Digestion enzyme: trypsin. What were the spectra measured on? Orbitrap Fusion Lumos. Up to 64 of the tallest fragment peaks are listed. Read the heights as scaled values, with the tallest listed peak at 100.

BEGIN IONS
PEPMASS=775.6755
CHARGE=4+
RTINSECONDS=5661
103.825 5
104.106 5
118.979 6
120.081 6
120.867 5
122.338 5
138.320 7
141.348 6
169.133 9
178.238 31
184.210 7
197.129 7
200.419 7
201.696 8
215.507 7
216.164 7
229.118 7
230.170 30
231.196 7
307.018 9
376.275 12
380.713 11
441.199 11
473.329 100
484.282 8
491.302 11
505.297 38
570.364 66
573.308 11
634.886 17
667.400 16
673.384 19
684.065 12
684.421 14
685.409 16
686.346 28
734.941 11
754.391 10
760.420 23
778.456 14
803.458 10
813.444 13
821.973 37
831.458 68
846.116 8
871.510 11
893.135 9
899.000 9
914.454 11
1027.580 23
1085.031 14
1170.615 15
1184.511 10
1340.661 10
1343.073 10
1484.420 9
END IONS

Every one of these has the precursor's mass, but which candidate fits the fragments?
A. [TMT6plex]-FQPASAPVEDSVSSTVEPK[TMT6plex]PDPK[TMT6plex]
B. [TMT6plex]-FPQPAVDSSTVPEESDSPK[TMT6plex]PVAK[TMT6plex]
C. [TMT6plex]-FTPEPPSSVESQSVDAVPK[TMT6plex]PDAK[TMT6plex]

Final answer: A, [TMT6plex]-FQPASAPVEDSVSSTVEPK[TMT6plex]PDPK[TMT6plex]. b and y ions matched: 15 for A, 1 for B and 1 for C.

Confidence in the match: high
Annotation:
120.081  F immonium
169.133  PV-CO internal
197.129  PV internal
229.118  VE internal
230.170  whole tag
376.275  y1+
441.199  PVED internal
473.329  y2+
505.297  b2+
570.364  y6++
634.886  y7++
667.400  y4-H2O+
673.384  b4+
684.421  y8++
685.409  y4+
734.941  y9++
760.420  b5+
778.456  y10++
803.458  a6+
813.444  b6-H2O+
821.973  y11++
831.458  b6+
871.510  y12++
1027.580  b8+
1340.661  b11-H2O+